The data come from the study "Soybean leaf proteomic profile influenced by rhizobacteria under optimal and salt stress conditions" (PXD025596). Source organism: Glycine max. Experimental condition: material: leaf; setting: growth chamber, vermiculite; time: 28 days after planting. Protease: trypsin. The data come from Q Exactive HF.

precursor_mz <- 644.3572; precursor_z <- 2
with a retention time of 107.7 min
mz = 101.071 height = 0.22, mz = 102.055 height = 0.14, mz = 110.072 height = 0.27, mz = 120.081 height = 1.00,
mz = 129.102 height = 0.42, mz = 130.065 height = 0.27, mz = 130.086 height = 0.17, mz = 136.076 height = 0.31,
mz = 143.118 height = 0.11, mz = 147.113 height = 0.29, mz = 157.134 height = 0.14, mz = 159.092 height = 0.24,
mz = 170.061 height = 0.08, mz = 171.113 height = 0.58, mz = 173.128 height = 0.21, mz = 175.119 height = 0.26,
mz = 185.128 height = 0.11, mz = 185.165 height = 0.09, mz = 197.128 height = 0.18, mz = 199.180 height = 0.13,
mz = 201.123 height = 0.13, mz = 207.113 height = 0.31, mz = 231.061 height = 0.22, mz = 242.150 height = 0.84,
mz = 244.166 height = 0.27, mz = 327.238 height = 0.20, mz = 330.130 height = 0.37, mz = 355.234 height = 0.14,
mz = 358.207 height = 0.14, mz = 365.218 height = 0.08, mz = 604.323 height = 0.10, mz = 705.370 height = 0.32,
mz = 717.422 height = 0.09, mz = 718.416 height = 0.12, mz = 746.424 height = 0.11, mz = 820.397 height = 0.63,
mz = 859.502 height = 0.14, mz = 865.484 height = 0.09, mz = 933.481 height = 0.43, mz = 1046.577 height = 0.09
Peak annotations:
242.150 b3
820.397 y7
171.113 b2
933.481 y8
705.370 y6
175.119 y1
327.238 a4
355.234 b4
143.118 a2
604.323 y5
Interpretation: LGALLDTMNALR
Confidence: secure
Alternatives: none
Mods: none; Molecular formula: C55H98N16O17S; Calculated monoisotopic mass: 1286.7017 Da; Precursor mass error: -1.4 ppm; Protein: ACT domain-containing protein ACR (LOC100799245, I1M5Y7); Protein positions: 107-118; Taxon: Glycine max; Measured neutral mass: 1286.700 Da; Residues whose order the peaks leave open: L1-G2, M8-L11